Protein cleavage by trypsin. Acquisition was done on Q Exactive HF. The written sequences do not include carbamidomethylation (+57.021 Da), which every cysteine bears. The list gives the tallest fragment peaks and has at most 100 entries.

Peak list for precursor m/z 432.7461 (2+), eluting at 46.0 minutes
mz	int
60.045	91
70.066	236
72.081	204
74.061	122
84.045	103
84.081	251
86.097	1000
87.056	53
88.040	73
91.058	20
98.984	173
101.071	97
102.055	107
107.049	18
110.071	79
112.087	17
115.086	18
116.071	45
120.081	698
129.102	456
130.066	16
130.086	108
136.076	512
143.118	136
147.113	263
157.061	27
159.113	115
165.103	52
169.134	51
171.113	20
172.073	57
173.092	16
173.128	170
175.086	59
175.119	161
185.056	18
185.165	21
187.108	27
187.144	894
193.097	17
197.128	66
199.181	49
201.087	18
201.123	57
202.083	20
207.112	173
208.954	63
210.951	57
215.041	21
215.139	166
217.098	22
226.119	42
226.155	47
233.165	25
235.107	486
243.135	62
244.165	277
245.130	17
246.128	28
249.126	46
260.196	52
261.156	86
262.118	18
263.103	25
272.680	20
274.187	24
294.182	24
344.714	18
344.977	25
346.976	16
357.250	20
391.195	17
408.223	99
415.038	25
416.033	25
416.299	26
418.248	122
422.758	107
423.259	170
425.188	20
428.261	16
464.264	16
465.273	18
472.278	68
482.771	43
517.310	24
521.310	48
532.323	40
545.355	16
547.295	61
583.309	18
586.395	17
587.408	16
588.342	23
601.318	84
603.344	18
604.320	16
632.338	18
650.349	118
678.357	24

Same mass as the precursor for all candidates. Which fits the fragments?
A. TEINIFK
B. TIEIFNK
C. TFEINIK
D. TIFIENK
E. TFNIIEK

B = TIEIFNK. Matched ions (b and y): 4 for A, 6 for B, 4 for C, 4 for D and 2 for E.

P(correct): 99%
Peak identities: 86.097 -> imm(L/I) | 187.144 -> a2 | 120.081 -> imm(F) | 129.102 -> y1-H2O | 147.113 -> y1 | 84.081 -> imm(K-NH3) | 215.139 -> b2 | 74.061 -> a1 | 650.349 -> y5 | 130.086 -> y1-NH3 | 102.055 -> imm(E) | 84.045 -> imm(E-H2O) | 408.223 -> y3 | 261.156 -> y2 | 197.128 -> b2-H2O | 87.056 -> imm(N) | 521.310 -> y4 | 632.338 -> y5-H2O | 391.195 -> y3-NH3